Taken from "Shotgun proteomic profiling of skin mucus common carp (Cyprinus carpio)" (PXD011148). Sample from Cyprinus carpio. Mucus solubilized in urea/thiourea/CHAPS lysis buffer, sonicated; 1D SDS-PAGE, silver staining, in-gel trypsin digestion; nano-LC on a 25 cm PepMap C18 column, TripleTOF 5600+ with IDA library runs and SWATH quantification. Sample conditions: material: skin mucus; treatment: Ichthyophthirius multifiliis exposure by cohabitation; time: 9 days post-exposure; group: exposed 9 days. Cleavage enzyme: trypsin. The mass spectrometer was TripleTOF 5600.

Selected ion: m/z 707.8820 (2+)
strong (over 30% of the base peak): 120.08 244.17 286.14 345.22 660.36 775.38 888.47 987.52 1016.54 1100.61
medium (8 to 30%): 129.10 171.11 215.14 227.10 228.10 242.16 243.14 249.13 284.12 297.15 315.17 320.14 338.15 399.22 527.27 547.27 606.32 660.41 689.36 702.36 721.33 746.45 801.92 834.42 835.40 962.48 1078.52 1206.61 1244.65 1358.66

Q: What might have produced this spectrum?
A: VADLQLDLSDGLR (0.99)

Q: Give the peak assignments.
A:
171.11  b2
286.14  b3
345.22  y3
399.22  b4
527.27  b5
547.27  y5
660.36  y6
775.38  y7
888.47  y8
1016.54  y9
1244.65  y11